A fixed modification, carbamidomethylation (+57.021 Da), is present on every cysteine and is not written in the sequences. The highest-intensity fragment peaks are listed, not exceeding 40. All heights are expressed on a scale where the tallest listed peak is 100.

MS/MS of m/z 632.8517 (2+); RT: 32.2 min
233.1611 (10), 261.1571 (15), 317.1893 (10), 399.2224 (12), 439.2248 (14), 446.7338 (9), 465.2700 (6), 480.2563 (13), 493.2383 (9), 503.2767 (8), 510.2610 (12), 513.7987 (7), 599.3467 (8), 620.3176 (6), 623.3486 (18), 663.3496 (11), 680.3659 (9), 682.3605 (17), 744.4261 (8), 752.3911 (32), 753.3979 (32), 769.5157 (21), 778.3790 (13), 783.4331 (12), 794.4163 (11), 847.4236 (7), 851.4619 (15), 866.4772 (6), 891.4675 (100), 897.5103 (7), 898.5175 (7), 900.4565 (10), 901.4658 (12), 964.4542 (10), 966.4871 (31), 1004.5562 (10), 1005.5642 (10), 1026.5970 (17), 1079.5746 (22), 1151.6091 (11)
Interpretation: LFLPNSIYAAR - high
Elemental formula: C60H93N15O15
Calculated monoisotopic mass: 1263.6976 Da
Matched intensity: 35%
Observed mass: 1263.689 Da
Order not shown by the fragments: S6-I7, A9-R11
What each peak is:
m/z 233.1611: a2
m/z 261.1571: b2
m/z 317.1893: y3
m/z 480.2563: y4
m/z 663.3496: y6-NH3
m/z 680.3659: y6
m/z 794.4163: y7
m/z 891.4675: y8
m/z 1004.5562: y9
m/z 1005.5642: y9 13C
m/z 1151.6091: y10
Apparently also in the isolation window: LALDVEIATYR, 2+, precursor 632.35. Ions: y3 439.2248, y4 510.2610, y5 623.3486, y6 752.3911, y7 851.4619, y8 966.4871, y9 1079.5746

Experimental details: The sample is from Mus musculus. Recorded for this sample: material: spleen macrophages; health: beta-thalassemia; genotype: Hbbth3/+ (heterozygous beta1/beta2 globin deletion). Proteins were subjected to digestion with trypsin. MS/MS acquired on timsTOF Pro 2.